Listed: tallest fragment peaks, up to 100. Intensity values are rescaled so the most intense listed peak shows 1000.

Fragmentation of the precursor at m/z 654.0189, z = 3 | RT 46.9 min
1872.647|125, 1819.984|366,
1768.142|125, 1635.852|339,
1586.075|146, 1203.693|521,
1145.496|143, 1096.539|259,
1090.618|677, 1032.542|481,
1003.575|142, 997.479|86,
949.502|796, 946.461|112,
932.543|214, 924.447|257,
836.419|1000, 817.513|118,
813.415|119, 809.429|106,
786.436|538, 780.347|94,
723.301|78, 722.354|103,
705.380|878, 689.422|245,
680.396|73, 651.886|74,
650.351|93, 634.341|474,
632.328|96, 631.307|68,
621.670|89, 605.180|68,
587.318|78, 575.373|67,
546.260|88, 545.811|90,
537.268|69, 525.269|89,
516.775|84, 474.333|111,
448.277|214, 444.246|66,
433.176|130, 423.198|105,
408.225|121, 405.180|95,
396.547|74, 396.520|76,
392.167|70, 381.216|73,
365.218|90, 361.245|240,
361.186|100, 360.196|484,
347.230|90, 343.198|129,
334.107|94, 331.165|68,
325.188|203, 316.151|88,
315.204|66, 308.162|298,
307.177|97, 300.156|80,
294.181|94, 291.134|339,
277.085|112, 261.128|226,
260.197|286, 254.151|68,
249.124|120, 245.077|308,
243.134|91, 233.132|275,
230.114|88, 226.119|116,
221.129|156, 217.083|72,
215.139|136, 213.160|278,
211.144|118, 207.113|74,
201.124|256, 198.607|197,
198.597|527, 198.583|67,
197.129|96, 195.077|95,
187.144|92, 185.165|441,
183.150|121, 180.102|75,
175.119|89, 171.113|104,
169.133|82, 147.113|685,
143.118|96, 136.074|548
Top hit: NPIM(ox)EGVLSADKNTITIK (prob. 0.99)
Mods: oxidation on M4
Molecular formula: C84H146N22O29S
Intensity explained: 26%
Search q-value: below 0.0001
Neutral mass: 1959.035 Da
Order not fixed by the main ion series: N1-I3, M4-E5
Assigned peaks: y1 = 147.113 | b2-NH3 = 195.077 | y2 = 260.197 | b3-H2O = 307.177 | b3-NH3 = 308.162 | b3 = 325.188 | internal-M(ox)EG = 334.107 | y3 = 361.245 | b4-CH4SO = 408.225 | internal-M(ox)EGV = 433.176 | y4 = 474.333 | b5-CH4SO = 537.268 | y10^2 = 545.811 | y5 = 575.373 | y12^2 = 651.886 | y13^2 = 680.396 | y6 = 689.422 | y15-H2O^2 = 809.429 | y7 = 817.513 | y8 = 932.543 | y9 = 1003.575 | y10 = 1090.618 | y11 = 1203.693 | y15 = 1635.852
Likely interfering peptide: LVM(ox)LMAGETSIK, 2+, precursor 654.85. Ions: b2 = 213.160 | y3 = 347.230 | b3 = 360.196 | y4 = 448.277 | y6 = 634.341 | y7 = 705.380 | y8 = 836.419 | y9 = 949.502 | y10 = 1096.539

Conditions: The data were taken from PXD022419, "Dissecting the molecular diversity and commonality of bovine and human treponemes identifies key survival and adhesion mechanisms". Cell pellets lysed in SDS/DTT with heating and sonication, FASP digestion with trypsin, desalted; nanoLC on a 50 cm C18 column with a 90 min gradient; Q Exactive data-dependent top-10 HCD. Recorded for this sample: organism: Treponema phagedenis; material: cell pellet. Enzyme: trypsin. The experiment used Q Exactive as its mass spectrometer.